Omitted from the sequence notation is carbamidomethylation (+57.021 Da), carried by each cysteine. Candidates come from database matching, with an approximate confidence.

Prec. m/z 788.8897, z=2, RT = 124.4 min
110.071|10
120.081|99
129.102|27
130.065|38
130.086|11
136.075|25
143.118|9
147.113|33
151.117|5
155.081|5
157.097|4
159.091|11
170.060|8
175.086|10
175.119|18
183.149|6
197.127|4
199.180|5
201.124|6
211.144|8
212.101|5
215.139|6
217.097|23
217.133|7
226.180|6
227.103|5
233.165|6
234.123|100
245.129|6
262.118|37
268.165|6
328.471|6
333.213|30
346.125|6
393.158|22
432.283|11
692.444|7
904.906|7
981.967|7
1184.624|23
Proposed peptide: NFMTDEFFLVSVK (confident)
Modified residues: none; Error: +0.3 ppm; Cleavages seen: 6 of 12; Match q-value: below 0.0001; Neutral mass: 1575.765 Da
Fragment annotation: 147.113 y1; 333.213 y3; 432.283 y4; 692.444 y6; 1184.624 y10; 262.118 b2; 393.158 b3; 129.102 y1-H2O; 130.086 y1-NH3; 234.123 a2; 346.125 int(TDE); 120.081 imm. F

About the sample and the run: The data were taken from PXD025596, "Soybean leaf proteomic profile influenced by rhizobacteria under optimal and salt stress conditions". Organism of origin: Glycine max. Sample conditions: material: leaf; setting: growth chamber, vermiculite; time: 28 days after planting. enzyme=trypsin. The instrument in this experiment was Q Exactive HF.